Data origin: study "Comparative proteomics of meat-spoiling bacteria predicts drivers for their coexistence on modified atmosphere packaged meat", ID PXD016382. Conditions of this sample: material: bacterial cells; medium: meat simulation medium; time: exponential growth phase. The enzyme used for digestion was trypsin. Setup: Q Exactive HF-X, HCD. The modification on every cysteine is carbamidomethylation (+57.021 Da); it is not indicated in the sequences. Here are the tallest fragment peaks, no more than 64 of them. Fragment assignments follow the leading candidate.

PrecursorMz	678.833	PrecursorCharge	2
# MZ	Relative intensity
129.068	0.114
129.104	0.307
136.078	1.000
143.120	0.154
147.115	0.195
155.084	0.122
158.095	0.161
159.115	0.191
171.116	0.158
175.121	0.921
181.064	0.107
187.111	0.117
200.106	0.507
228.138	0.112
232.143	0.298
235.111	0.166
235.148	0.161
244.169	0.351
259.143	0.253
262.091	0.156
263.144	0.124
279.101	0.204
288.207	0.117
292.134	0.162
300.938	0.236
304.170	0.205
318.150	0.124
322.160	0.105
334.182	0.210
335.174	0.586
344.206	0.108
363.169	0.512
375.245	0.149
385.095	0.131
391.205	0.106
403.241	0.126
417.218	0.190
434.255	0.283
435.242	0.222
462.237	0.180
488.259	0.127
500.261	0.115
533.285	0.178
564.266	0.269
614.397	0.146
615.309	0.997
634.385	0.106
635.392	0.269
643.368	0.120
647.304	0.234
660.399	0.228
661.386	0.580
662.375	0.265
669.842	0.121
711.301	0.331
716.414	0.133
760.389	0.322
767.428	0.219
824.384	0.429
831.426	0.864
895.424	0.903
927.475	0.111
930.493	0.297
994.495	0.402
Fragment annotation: 129.068: b2, 136.078: imm. Y, 158.095: y1-NH3, 175.121: y1, 200.106: b3, 292.134: internal GAY, 322.160: y2, 334.182: internal AYV, 335.174: a4, 363.169: b4, 391.205: internal GAYV, 462.237: b5, 500.261: y4-CH4SO, 564.266: y4, 647.304: y5-CH4SO, 711.301: y5, 760.389: y6-CH4SO, 824.384: y6, 831.426: y7-CH4SO, 895.424: y7, 930.493: y8-CH4SO, 994.495: y8
Candidate: AGAYVALM[+15.9949]NQM[+15.9949]R (confidence 99%)
Modifications: oxidation on M8 and oxidation on M11; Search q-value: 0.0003; Organism: Carnobacterium maltaromaticum; Measured neutral mass: 1355.651 Da